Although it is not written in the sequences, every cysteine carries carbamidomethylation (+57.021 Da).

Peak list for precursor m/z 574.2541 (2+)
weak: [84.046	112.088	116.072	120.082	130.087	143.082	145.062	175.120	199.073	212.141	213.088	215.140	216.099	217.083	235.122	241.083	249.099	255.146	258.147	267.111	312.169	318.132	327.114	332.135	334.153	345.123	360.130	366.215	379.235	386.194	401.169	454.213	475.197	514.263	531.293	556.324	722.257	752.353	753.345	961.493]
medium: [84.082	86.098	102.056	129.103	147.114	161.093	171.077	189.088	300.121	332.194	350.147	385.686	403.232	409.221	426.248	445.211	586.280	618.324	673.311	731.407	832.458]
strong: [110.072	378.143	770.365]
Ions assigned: y1 175.12, y4 426.25, y5 586.28, y6 673.31, y7 770.37, y7++ 385.69, y8++ 454.21, b2 241.08, b3 378.14, b4 475.20, b6 722.26, y2-NH3 255.15, y3-NH3 312.17, y4-NH3 409.22, y7-H2O 752.35, y7-NH3 753.35, y8-H2O++ 445.21, b3-H2O 360.13, a1 84.05, a2 213.09, a3 350.15, internal HP 235.12, internal EH-H2O 249.10, internal EH 267.11, internal PSC-H2O 327.11, internal PSC 345.12, imm E 102.06, imm H 110.07, imm R-NH3 112.09
Best hit: (-17.03)-QEHPSCPGPR (99%)
PTMs: cyclisation to pyroglutamate on the N-terminus
Elemental formula: C47H70N16O16S
Intensity explained: 70%
Bond coverage: 6 of 9
Protein match: Ficolin-3 (FCN3, O75636)
Residues: 24-33
Order not shown by the fragments: Q1-E2, P7-P9

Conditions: The specimen is from Homo sapiens. Experimental condition: material: lung tissue; clinical group: adjacent non-tumor lung; method: label-free LC-MS/MS, Q Exactive, basic reversed-phase fractionation; fraction: bRPLC fraction 09. Ions fragmented via HCD.